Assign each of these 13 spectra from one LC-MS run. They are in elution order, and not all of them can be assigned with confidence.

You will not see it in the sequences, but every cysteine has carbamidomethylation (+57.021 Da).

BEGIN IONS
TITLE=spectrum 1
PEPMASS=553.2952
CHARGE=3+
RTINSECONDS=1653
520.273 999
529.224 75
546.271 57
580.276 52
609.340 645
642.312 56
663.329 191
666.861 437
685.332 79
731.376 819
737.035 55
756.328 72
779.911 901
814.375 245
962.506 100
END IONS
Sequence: VPEDVRPSAGQALYR, probable
PTMs: none | Elemental formula: C72H116N22O23 | Mass error: +3.3 ppm | Order not fixed by the main ion series: V5-R6, P7-R15
Interpreted peaks: 520.273 y14+++, 779.911 y14++, 731.376 y13++, 609.340 y11++, 666.861 y12++, 962.506 y9

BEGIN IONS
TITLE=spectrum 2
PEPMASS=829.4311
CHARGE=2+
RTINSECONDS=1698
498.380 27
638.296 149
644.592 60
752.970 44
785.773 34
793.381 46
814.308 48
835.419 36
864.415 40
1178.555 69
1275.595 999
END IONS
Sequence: ALVVPAENATSTASGNR, probable
PTMs: none | Elemental formula: C68H116N22O26 | Mass error: +2.7 ppm | Order not fixed by the main ion series: A1-V4, A6-N8, T10-R17
Interpreted peaks: 1275.595 y13, 638.296 y13++, 1178.555 y12, 793.381 y8, 864.415 y9

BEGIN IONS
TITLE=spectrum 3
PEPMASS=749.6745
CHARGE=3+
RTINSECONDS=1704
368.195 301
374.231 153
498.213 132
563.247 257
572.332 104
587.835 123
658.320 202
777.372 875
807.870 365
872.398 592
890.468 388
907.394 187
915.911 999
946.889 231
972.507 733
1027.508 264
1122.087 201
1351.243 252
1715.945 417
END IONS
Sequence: ESSLSENNTEEHITIGSDER, probable
PTMs: none | Elemental formula: C89H143N27O41 | Mass error: +3.6 ppm | Order not fixed by the main ion series: E1-L4, N7-E11, T14-I15, G16-R20
Interpreted peaks: 915.911 y16++, 777.372 y7, 872.398 y15++, 890.468 y8, 807.870 y14++, 1027.508 y9, 563.247 y5, 658.320 y6-H2O, 907.394 y16-NH3++

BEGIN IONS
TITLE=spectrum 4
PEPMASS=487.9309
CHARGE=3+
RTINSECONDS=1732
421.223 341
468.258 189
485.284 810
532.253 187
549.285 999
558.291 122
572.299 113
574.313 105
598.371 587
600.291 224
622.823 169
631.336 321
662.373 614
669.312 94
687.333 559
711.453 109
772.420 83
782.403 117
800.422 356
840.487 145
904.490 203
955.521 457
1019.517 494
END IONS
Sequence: TVNKDELLQM[Oxidation]VR, secure
PTMs: oxidation on M10 | Elemental formula: C61H108N18O21S | Mass error: +3.5 ppm | Order not fixed by the main ion series: T1-V2, M10-R12
Interpreted peaks: 549.285 y4, 485.284 y4-CH4SO, 662.373 y5, 598.371 y5-CH4SO, 687.333 b6, 1019.517 y8, 955.521 y8-CH4SO, 800.422 b7, 421.223 y3, 631.336 y10++, 904.490 y7, 532.253 y4-NH3, 622.823 y10-NH3++, 558.291 b5, 782.403 b7-H2O, 711.453 y6-CH4SO, 574.313 y9++, 669.312 b6-H2O, 772.420 a7

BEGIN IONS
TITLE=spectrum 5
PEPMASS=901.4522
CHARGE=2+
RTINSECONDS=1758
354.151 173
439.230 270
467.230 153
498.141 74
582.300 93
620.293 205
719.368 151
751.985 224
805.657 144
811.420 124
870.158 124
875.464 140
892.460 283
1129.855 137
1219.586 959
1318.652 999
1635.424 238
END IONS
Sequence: QANGIVTDQGVVSADAEK, uncertain
Interpreted peaks: 1318.652 y13, 1219.586 y12, 892.460 precursor-H2O++, 620.293 y6, 467.230 b5-NH3, 719.368 y7

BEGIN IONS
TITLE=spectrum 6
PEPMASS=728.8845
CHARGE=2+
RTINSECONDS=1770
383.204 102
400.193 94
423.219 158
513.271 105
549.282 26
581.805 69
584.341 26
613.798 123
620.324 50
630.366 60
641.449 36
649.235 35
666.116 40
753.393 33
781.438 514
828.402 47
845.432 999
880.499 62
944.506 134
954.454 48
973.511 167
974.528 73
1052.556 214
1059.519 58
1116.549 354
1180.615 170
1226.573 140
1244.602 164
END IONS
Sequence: IVQGDVPQALM[Oxidation]NR, secure
PTMs: oxidation on M11 | Elemental formula: C61H105N19O20S | Mass error: +2.8 ppm | Order not fixed by the main ion series: I1-V2, P7-Q8, L10-R13
Interpreted peaks: 845.432 y7, 781.438 y7-CH4SO, 1116.549 y10, 1052.556 y10-CH4SO, 1180.615 y11-CH4SO, 1244.602 y11, 423.219 y7++, 1226.573 y11-H2O, 944.506 y8, 613.798 y11-H2O++, 513.271 b5, 880.499 y8-CH4SO, 1059.519 y9, 620.324 y5, 828.402 y7-NH3, 549.282 y4

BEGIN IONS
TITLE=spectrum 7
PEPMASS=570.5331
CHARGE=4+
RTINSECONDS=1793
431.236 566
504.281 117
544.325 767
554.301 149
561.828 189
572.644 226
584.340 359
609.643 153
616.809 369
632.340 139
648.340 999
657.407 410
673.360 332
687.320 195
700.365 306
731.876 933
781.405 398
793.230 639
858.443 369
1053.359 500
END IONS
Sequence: ESAFEGPVFTHSDVKPGM[Oxidation]VTK, uncertain
Interpreted peaks: 648.340 y6, 731.876 y13++, 781.405 y14++, 858.443 y16++, 584.340 y6-CH4SO

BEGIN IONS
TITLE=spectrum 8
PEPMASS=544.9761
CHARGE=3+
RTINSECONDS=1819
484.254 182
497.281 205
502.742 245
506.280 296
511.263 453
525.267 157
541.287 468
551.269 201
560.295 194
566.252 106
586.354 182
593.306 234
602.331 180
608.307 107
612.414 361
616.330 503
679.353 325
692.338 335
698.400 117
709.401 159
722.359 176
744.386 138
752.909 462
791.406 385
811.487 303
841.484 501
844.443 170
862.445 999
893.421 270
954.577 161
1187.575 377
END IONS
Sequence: KNGEIHLNDPLAIAK, probable
PTMs: none | Elemental formula: C72H121N21O22 | Mass error: +4.3 ppm | Order not fixed by the main ion series: N2-H6, N8-D9, P10-L11, A12-K15
Interpreted peaks: 616.330 b11++, 841.484 y8, 752.909 y14++, 511.263 b9++, 612.414 y6, 679.353 b6, 502.742 b9-NH3++, 551.269 b10-NH3++, 954.577 y9, 525.267 b5-NH3, 744.386 y14-NH3++

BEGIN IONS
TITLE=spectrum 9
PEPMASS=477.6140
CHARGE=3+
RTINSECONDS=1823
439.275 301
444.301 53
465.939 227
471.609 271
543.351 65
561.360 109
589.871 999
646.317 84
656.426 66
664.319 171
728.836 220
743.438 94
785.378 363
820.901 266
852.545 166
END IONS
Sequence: DHGIRPPTILGVR, probable
PTMs: none | Elemental formula: C63H107N21O17 | Mass error: +3.3 ppm | Order not fixed by the main ion series: D1-H2, I4-R5, P6-I9, L10-R13
Interpreted peaks: 589.871 y11++, 471.609 precursor-H2O+++, 852.545 y8, 561.360 y10++, 444.301 y4

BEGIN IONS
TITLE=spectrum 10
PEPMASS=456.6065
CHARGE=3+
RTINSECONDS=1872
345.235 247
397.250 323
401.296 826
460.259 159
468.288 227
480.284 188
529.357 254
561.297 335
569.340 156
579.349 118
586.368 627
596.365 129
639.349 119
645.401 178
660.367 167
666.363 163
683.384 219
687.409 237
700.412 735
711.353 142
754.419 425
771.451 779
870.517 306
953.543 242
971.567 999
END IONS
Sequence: VTPVTVANGQIIR, probable
PTMs: none | Elemental formula: C60H106N18O18 | Mass error: +3.2 ppm | Order not fixed by the main ion series: V1-V4, G9-R13
Interpreted peaks: 971.567 y9, 771.451 y7, 700.412 y6, 586.368 y5, 754.419 y7-NH3, 397.250 b4, 870.517 y8, 683.384 y6-NH3, 480.284 b5-H2O, 569.340 y5-NH3, 579.349 b6-H2O

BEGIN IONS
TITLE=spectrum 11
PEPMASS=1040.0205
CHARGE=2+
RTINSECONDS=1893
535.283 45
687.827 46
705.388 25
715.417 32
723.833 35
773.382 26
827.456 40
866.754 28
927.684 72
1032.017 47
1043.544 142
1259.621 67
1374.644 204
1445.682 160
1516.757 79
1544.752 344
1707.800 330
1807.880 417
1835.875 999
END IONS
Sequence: LREESVLTDTDDAVYQPK, probable
PTMs: none | Elemental formula: C89H143N23O34 | Mass error: +4.6 ppm | Order not fixed by the main ion series: L1-L7, T8-D9, T10-D11, P17-K18
Interpreted peaks: 1835.875 b16, 1807.880 a16, 1544.752 b14, 1707.800 b15, 1374.644 b12, 1445.682 b13, 1043.544 b9, 1516.757 a14, 1259.621 b11, 687.827 b12++, 827.456 b7, 705.388 y6

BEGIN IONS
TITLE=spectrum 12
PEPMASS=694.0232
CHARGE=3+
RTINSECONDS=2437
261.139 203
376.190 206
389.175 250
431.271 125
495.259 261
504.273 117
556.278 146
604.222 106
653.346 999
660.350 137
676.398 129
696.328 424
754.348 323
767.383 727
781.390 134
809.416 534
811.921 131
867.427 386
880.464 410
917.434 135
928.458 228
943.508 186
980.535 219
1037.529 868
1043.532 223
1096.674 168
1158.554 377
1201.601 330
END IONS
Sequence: GHLSVSDLLDYINPSHNAK, probable
PTMs: none | Elemental formula: C91H142N26O30 | Mass error: +4.4 ppm | Order not fixed by the main ion series: G1-D7, S15-K19
Interpreted peaks: 653.346 y6, 1037.529 b10, 767.383 y7, 809.416 b8, 696.328 b7, 880.464 y8, 1158.554 y10, 1043.532 y9, 556.278 y5

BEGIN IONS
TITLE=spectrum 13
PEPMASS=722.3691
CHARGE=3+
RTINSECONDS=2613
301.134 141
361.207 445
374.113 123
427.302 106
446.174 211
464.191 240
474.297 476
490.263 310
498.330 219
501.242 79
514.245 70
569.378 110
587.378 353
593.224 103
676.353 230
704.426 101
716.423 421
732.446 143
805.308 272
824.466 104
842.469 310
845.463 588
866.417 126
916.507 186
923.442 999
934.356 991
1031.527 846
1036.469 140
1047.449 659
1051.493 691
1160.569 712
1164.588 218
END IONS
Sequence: TVLLTEQGYEDAEEILDVK, secure
PTMs: none | Elemental formula: C95H153N21O36 | Mass error: +3.1 ppm | Order not fixed by the main ion series: T1-G8, D17-K19
Interpreted peaks: 1031.527 y9, 1160.569 y10, 845.463 y7, 474.297 y4, 361.207 y3, 716.423 y6, 587.378 y5, 842.469 b8, 916.507 y8, 824.466 b8-H2O

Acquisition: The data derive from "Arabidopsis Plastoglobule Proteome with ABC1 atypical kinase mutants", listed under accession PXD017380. Sampled organism(s): Arabidopsis thaliana. The sample: strain: Col-0; time: 2.5 weeks growth; medium: soil, 16 hour photoperiod. Digestion: trypsin. For these measurements the instrument was Q Exactive.